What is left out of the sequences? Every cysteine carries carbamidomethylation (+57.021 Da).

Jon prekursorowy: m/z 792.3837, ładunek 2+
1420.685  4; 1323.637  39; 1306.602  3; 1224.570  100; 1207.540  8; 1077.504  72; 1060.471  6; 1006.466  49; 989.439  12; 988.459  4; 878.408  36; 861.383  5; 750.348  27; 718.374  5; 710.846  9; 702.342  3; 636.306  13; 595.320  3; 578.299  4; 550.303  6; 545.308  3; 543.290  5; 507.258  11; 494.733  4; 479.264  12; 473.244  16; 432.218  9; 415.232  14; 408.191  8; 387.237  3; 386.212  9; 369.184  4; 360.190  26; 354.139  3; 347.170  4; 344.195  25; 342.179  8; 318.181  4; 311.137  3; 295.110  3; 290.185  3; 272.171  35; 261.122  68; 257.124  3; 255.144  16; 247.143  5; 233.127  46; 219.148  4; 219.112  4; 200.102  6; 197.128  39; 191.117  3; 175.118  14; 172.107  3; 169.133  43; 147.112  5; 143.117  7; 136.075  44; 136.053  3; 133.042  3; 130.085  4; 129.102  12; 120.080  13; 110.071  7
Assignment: YPVFAQQNYSNPR (confident, 99%)
Mods: none; Chemical formula: C72H102N20O21; Calculated mass: 1582.7528 Da; Backbone bonds with an ion: 12 of 12; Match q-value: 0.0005; Specificity: one end was not made by the enzyme; Order not shown by the fragments: none
Peak annotations:
imm. F: 120.080
imm. Y: 136.075
internal-PV-CO: 169.133
internal-AQ-CO: 172.107
y1: 175.118
internal-FA-CO: 191.117
internal-PV: 197.128
internal-AQ: 200.102
internal-FA: 219.112
internal-VF-CO: 219.148
a2: 233.127
internal-VF: 247.143
y2-NH3: 255.144
internal-QQ: 257.124
b2: 261.122
y2: 272.171
internal-VFA: 318.181
b3-H2O: 342.179
internal-PVF: 344.195
internal-FAQ: 347.170
b3: 360.190
y3-NH3: 369.184
y3: 386.212
internal-PVFA: 415.232
y4: 473.244
a4: 479.264
y8-H2O^2: 494.733
b4: 507.258
internal-PVFAQ: 543.290
a5: 550.303
b5: 578.299
y5: 636.306
y12-NH3^2: 702.342
y12^2: 710.846
y6: 750.348
y7-NH3: 861.383
y7: 878.408
y8-H2O: 988.459
y8-NH3: 989.439
y8: 1006.466
y9-NH3: 1060.471
y9: 1077.504
y10-NH3: 1207.540
y10: 1224.570
y11-NH3: 1306.602
y11: 1323.637
y12: 1420.685

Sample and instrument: The sample was taken from Phaeodactylum tricornutum. Sample conditions: material: cells. Protease for the digest: trypsin. MS used: Q Exactive Plus.